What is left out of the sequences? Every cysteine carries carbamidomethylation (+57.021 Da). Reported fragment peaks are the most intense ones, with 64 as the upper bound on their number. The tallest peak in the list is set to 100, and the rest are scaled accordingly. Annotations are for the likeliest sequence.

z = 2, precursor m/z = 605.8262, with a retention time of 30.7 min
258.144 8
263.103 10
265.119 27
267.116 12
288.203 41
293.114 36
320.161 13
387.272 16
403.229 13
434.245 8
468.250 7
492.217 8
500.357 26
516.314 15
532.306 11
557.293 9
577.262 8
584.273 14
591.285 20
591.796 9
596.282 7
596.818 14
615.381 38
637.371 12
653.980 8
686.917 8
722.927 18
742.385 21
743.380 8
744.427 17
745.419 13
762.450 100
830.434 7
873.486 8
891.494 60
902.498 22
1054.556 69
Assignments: 288.20 y2+ +LR; 387.27 y3+ +V; 500.36 y4+ +L; 615.38 y5+ +D; 762.45 y6+ +F; 891.49 y7+ +E; 1054.56 y8+ +Y; 320.16 b3+ +GVY; 745.42 y6-NH3+; 873.49 y7-H2O+; 596.82 precursor-H2O++; 263.10 int FD; 265.12 int YE-CO; 293.11 int YE
Interpretation: GVYEFDLVLR
ID confidence: 99%
PTMs: none
Theoretical neutral mass: 1209.6394 Da
Error: -1.3 ppm
Share of listed intensity explained: 64%
Residues the ladder does not order: G1-V2, L9-R10
Probably co-isolated: AAETLAADGISAEVIDLR, charge 3, m/z 605.65; its peaks: 403.23 y3+; 516.31 y4+; 557.29 b6+; 744.43 y6+; 902.50 y8+

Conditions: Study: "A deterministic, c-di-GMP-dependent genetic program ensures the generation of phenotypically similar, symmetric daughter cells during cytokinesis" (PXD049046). Sample source (organism): Myxococcus xanthus. The sample: material: cells; treatment: biotin 100 µM and cephalexin 35 µg/ml; time: 4 h; medium: 1% CTT liquid medium; extract: streptavidin enrichment of biotinylated proteins, on-bead tryptic digest. The enzyme used for digestion was trypsin. The instrument in this experiment was Orbitrap Exploris 480; ions were fragmented by HCD.